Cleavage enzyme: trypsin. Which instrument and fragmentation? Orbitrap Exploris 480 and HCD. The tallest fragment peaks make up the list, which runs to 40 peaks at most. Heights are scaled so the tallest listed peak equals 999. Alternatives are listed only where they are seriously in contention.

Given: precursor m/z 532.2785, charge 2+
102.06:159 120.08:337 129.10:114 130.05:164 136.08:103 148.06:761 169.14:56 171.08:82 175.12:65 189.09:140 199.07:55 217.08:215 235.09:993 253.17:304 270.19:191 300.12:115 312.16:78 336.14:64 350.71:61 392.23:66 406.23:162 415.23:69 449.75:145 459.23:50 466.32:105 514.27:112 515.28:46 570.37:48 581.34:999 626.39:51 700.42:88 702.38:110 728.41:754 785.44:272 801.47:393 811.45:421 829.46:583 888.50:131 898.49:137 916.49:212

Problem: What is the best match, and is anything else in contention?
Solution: LRPVDFTSE
Match confidence: 0.99

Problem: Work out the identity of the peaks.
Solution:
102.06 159 E immonium
120.08 337 F immonium
129.10 114 none
130.05 164 y1-H2O
136.08 103 none
148.06 761 y1
169.14 56 none
171.08 82 internal TS-H2O
175.12 65 none
189.09 140 internal TS
199.07 55 none
217.08 215 y2-H2O
235.09 993 y2
253.17 304 b2-NH3
270.19 191 b2
300.12 115 none
312.16 78 internal PVD
336.14 64 y3
350.71 61 none
392.23 66 none
406.23 162 b7-H2O^2
415.23 69 b7^2
449.75 145 b8-H2O^2
459.23 50 internal PVDF
466.32 105 b4
514.27 112 none
515.28 46 none
570.37 48 none
581.34 999 b5
626.39 51 none
700.42 88 a6
702.38 110 none
728.41 754 b6
785.44 272 none
801.47 393 a7
811.45 421 b7-H2O
829.46 583 b7
888.50 131 a8
898.49 137 b8-H2O
916.49 212 b8

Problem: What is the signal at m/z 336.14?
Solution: m/z 336.14 represents y3, namely the last 3 residues (TSE), charge 1+.